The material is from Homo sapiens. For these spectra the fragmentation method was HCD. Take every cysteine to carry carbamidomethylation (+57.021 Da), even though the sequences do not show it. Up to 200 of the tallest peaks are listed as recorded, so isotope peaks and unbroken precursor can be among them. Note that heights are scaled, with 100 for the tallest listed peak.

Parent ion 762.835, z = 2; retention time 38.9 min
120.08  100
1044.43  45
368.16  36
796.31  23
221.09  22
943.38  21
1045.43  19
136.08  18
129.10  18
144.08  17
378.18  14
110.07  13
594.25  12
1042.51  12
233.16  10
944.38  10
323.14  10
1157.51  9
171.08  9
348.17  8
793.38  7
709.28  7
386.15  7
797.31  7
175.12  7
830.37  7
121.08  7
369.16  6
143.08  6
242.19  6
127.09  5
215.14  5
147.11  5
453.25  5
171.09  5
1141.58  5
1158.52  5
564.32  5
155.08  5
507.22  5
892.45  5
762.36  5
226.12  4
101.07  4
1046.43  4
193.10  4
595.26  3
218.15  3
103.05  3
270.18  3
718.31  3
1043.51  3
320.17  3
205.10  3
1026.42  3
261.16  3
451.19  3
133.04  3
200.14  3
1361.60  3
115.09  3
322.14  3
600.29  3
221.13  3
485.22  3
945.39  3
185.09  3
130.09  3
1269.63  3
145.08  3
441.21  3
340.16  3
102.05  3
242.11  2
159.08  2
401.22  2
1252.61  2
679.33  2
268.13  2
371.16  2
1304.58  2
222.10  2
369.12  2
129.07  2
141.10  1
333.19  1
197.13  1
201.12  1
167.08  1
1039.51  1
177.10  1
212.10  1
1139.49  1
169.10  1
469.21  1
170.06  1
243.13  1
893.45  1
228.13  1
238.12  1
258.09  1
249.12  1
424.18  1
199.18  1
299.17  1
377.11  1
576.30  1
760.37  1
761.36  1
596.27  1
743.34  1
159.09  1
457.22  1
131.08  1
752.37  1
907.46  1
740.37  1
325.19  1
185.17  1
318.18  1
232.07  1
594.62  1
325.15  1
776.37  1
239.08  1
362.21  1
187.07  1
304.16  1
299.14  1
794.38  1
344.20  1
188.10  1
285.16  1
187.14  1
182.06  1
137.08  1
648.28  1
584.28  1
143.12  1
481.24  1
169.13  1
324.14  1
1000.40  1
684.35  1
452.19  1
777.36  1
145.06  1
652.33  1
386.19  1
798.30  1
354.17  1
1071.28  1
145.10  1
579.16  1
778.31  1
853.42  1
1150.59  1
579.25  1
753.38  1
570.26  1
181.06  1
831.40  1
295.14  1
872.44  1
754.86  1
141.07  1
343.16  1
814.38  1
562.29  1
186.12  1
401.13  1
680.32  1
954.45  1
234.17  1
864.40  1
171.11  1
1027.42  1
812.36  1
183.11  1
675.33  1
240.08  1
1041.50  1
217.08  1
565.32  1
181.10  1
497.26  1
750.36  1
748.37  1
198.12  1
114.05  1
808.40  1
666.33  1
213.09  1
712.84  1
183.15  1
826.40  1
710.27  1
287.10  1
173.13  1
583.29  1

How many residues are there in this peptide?
The peptide has 13 residues.

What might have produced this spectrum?
YGFITFSDSECAK
How sure: 99%
Other possibilities: none

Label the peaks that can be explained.
147.11: y1 +K
218.15: y2 +A
378.18: y3 +C
507.22: y4 +E
594.25: y5 +S
709.28: y6 +D
796.31: y7 +S
943.38: y8 +F
1044.43: y9 +T
1157.51: y10 +I
1304.58: y11 +F
1361.60: y12 +G
221.09: b2 +YG
368.16: b3 +F
481.24: b4 +I
129.10: y1-H2O
130.09: y1-NH3
200.14: y2-H2O
201.12: y2-NH3
778.31: y7-H2O
1026.42: y9-H2O
1139.49: y10-H2O
570.26: y10-H2O²⁺
193.10: a2
340.16: a3
453.25: a4
177.10: internal GF-CO
187.14: internal IT-CO
197.13: internal IT-H2O
205.10: internal GF
215.14: internal IT
217.08: internal SE
221.13: internal TF-CO
232.07: internal CA
233.16: internal FI-CO
249.12: internal TF
261.16: internal FI
318.18: internal GFI
344.20: internal FIT-H2O
362.21: internal FIT
377.11: internal SEC
102.05: imm(E)
120.08: imm(F)
133.04: imm(C(cam))
136.08: imm(Y)
121.08: imm(F) M+1
137.08: imm(Y) M+1
222.10: b2 M+1
234.17: internal FI-CO M+1
369.16: b3 M+1
595.26: y5 M+1
797.31: y7 M+1
944.38: y8 M+1
945.39: y8 M+2
1027.42: y9-H2O M+1
1045.43: y9 M+1
1046.43: y9 M+2
1158.52: y10 M+1